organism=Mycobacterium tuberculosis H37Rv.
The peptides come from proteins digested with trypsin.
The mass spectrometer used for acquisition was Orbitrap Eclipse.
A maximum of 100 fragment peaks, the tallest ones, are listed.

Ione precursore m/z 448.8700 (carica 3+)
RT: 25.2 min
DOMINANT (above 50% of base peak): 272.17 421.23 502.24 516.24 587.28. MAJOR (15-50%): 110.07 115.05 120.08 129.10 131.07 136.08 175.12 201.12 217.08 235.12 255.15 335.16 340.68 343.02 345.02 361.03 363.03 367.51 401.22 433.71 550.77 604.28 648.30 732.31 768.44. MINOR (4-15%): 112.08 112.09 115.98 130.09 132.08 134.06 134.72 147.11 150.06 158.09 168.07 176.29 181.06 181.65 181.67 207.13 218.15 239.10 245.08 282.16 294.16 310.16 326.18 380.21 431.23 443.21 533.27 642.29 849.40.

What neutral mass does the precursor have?
The value is 1343.588 Da, the product of (m/z − 1.00728) and 3.

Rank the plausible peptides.
DEPHADADRYR
How sure: firm, 99%

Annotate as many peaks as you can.
110.07 = H immonium; 112.09 = R-NH3 immonium; 136.08 = Y immonium; 158.09 = y1-NH3; 175.12 = y1; 217.08 = a2; 245.08 = b2; 335.16 = y8+++; 340.68 = y5++; 367.51 = y9+++; 433.71 = y7++; 502.24 = y8++; 550.77 = y9++